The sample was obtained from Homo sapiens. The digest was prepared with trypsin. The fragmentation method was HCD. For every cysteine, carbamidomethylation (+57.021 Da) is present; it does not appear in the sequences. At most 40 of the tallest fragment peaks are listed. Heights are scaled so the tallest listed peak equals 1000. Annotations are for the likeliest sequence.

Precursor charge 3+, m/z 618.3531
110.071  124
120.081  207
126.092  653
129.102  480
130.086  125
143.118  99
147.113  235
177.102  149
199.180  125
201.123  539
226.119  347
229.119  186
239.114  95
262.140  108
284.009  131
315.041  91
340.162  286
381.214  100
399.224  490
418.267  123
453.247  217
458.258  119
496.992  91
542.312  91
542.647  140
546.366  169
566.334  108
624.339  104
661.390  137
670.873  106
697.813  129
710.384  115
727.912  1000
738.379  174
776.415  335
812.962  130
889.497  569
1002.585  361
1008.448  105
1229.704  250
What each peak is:
ion	m/z
y1 +K	147.113
y4 +GTI	418.267
y5 +K	546.366
y6 +D	661.390
y7 +D	776.415
y8 +I	889.497
y9 +L	1002.585
y11 +NL	1229.704
y13(2+) +PQ	727.912
b3 +[+42.0106]-DLK	399.224
b5 +PQ	624.339
b6 +N	738.379
y1-H2O	129.102
y1-NH3	130.086
y4-NH3(2+)	201.123
y12-NH3(2+)	670.873
b3-H2O	381.214
a6	710.384
PQ internal	226.119
ID internal	229.119
PQN internal	340.162
PQNL internal	453.247
PQNLL internal	566.334
Peptide candidates: {"[+42.0106]-DLKPQNLLIDDKGTIK": "85%", "DLK[+42.0106]PQNLLIDDKGTIK": "15%"}
Same sequence; the site is what is uncertain.
Molecular formula: C82H141N21O27
Precursor mass error: +3.7 ppm
Cleavages seen: 10 of 15
Protein: Cyclin-dependent kinase 1 (CDK1, P06493)
Precursor neutral mass: 1852.037 Da